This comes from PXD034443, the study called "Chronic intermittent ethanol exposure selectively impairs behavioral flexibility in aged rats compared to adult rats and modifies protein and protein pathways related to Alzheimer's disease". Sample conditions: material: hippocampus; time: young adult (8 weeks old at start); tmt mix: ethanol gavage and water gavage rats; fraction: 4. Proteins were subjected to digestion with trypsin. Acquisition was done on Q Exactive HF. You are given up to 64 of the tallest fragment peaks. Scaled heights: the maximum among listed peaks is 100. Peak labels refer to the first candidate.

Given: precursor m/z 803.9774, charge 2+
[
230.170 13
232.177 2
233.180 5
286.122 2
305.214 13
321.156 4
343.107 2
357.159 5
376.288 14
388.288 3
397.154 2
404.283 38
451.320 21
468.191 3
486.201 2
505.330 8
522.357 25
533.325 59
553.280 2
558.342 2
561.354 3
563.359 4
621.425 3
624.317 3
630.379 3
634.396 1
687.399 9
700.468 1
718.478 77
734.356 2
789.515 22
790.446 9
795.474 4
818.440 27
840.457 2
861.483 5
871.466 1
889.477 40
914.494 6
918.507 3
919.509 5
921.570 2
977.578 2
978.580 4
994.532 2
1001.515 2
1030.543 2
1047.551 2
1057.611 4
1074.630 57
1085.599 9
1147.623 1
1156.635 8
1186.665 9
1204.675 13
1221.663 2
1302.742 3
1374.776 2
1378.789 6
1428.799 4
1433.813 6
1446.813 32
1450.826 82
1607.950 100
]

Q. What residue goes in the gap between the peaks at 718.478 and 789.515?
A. Measured gap 71.037 versus residue mass 71.037: a match to alanine (A).

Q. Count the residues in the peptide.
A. The peptide is 10 residues long.

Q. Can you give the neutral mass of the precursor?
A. (m/z − 1.00728) × 2 = 1605.940 Da.

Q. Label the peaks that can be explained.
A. y4 = 718.478, b2 = 533.325, y8 = 1074.630, b6 = 889.477, b1 = 404.283, b5 = 818.440, y2 = 522.357, y5 = 789.515, y1 = 451.320, a1 = 376.288, whole tag = 305.214, b4 = 687.399, a5 = 790.446, b8 = 1085.599, b9 = 1156.635, a2 = 505.330, a6 = 861.483, internal-PGMA = 357.159, y8-NH3 = 1057.611, y3 = 621.425, b3 = 630.379, internal-PGMAPV = 553.280, internal-PGM = 286.122, y7 = 977.578, y4-H2O = 700.468, b6-H2O = 871.466

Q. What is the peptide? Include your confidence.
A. (tmtpro)-VEPGMAPVAK(tmtpro)
Chance of being right: 99%

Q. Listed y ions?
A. y1, y2, y3, y4, y5, y7 and y8.